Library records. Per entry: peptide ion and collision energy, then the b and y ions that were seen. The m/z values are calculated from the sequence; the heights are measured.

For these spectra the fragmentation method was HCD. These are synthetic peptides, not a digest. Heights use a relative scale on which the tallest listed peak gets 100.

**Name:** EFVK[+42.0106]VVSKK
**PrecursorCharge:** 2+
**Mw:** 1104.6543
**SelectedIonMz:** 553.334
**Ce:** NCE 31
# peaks
* 730.482 ... 100 "y6"
* 560.377 ... 83 "y5"
* 829.551 ... 70 "y7"
* 461.308 ... 58 "y4"
* 362.240 ... 57 "y3"
* 415.279 ... 56 "y7++"
* 277.118 ... 45 "b2"
* 488.813 ... 30 "y8++"
* 365.745 ... 26 "y6++"
* 147.113 ... 22 "y1"
* 275.208 ... 14 "y2"
* 546.292 ... 11 "b4"
* 645.361 ... 9 "b5"
* 376.187 ... 5 "b3"
* 959.556 ... 5 "b8"
* 976.619 ... 3 "y8"
* 744.429 ... 2 "b6"
$$$$

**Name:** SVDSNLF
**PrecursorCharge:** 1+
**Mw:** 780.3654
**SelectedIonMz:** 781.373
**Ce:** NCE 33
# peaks
* 302.135 ... 100 "b3"
* 187.108 ... 79 "b2"
* 616.294 ... 65 "b6"
* 503.210 ... 29 "b5"
* 389.167 ... 22 "b4"
* 279.170 ... 21 "y2"
* 166.086 ... 7 "y1"
* 393.213 ... 5 "y3"
$$$$

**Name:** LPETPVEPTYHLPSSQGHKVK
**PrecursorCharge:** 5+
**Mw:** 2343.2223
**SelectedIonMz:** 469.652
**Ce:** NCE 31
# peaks
* 484.270 ... 100 "y9++"
* 441.234 ... 97 "b4"
* 637.356 ... 82 "b6"
* 526.951 ... 60 "y14+++"
* 967.532 ... 55 "y9"
* 538.287 ... 53 "b5"
* 147.113 ... 41 "y1"
* 609.341 ... 40 "y11++"
* 568.357 ... 37 "y5"
* 211.144 ... 30 "b2"
* 870.479 ... 22 "y8"
* 540.812 ... 20 "y10++"
* 741.397 ... 19 "y13++"
* 783.447 ... 18 "y7"
* 246.181 ... 17 "y2"
* 323.182 ... 17 "y9+++"
* 340.187 ... 16 "b3"
* 690.873 ... 14 "y12++"
* 374.276 ... 13 "y3"
* 435.743 ... 12 "y8++"
* 494.600 ... 12 "y13+++"
* 406.563 ... 8 "y11+++"
* 460.918 ... 8 "y12+++"
* 696.415 ... 8 "y6"
* 392.227 ... 7 "y7++"
* 766.398 ... 7 "b7"
* 284.682 ... 6 "y5++"
* 511.335 ... 6 "y4"
* 1080.616 ... 6 "y10"
* 781.398 ... 5 "b14++"
* 789.923 ... 5 "y14++"
* 733.380 ... 3 "b20+++"
$$$$